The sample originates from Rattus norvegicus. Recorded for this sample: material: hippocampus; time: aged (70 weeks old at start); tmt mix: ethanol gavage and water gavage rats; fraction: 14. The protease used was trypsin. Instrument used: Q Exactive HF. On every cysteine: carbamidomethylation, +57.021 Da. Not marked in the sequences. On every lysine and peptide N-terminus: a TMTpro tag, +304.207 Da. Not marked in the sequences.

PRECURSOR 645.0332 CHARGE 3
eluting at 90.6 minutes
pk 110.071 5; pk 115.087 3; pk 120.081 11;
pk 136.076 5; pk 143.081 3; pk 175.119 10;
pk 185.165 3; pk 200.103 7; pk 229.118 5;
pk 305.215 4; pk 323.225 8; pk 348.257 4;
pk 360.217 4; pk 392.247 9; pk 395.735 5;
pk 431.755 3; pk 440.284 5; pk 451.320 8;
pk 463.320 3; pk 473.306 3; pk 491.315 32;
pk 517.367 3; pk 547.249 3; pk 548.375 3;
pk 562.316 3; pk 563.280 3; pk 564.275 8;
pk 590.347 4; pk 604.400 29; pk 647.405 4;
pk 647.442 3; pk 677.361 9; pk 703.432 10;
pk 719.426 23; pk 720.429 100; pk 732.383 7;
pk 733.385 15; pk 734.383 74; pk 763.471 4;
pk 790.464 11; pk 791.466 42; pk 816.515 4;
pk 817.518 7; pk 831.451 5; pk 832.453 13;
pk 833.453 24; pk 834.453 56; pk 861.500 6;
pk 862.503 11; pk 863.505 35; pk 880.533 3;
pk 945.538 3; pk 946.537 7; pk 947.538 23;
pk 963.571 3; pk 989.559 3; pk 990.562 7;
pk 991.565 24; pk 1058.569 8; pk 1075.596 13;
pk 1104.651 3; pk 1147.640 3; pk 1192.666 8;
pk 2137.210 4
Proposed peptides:
#1 SVLDAAQIVGLNCLR (confidence 99%)
PTMs: only the fixed ones | Mass error: -0.5 ppm | Cleavages seen: 10 of 14 | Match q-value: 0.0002 | From protein: Heat shock protein 105 kDa (Hsph1, Q66HA8) | Residues whose order the peaks leave open: G10-L14
What each peak is:
pk 110.071 5 (unknown); pk 115.087 3 (unknown); pk 120.081 11 (unknown);
pk 136.076 5 (unknown); pk 143.081 3 (unknown); pk 175.119 10 (y_1);
pk 185.165 3 (unknown); pk 200.103 7 (unknown); pk 229.118 5 (unknown);
pk 305.215 4 (intact tag); pk 323.225 8 (unknown); pk 348.257 4 (unknown);
pk 360.217 4 (unknown); pk 392.247 9 (b_1); pk 395.735 5 (unknown);
pk 431.755 3 (unknown); pk 440.284 5 (unknown); pk 451.320 8 (unknown);
pk 463.320 3 (a_2); pk 473.306 3 (b_2-H2O); pk 491.315 32 (b_2);
pk 517.367 3 (unknown); pk 547.249 3 (unknown); pk 548.375 3 (unknown);
pk 562.316 3 (unknown); pk 563.280 3 (unknown); pk 564.275 8 (unknown);
pk 590.347 4 (unknown); pk 604.400 29 (b_3); pk 647.405 4 (unknown);
pk 647.442 3 (unknown); pk 677.361 9 (unknown); pk 703.432 10 (unknown);
pk 719.426 23 (b_4); pk 720.429 100 (unknown); pk 732.383 7 (y_6);
pk 733.385 15 (unknown); pk 734.383 74 (unknown); pk 763.471 4 (unknown);
pk 790.464 11 (b_5); pk 791.466 42 (unknown); pk 816.515 4 (unknown);
pk 817.518 7 (unknown); pk 831.451 5 (y_7); pk 832.453 13 (unknown);
pk 833.453 24 (unknown); pk 834.453 56 (unknown); pk 861.500 6 (b_6);
pk 862.503 11 (unknown); pk 863.505 35 (unknown); pk 880.533 3 (unknown);
pk 945.538 3 (unknown); pk 946.537 7 (unknown); pk 947.538 23 (unknown);
pk 963.571 3 (unknown); pk 989.559 3 (b_7); pk 990.562 7 (unknown);
pk 991.565 24 (unknown); pk 1058.569 8 (unknown); pk 1075.596 13 (unknown);
pk 1104.651 3 (unknown); pk 1147.640 3 (unknown); pk 1192.666 8 (unknown);
pk 2137.210 4 (unknown)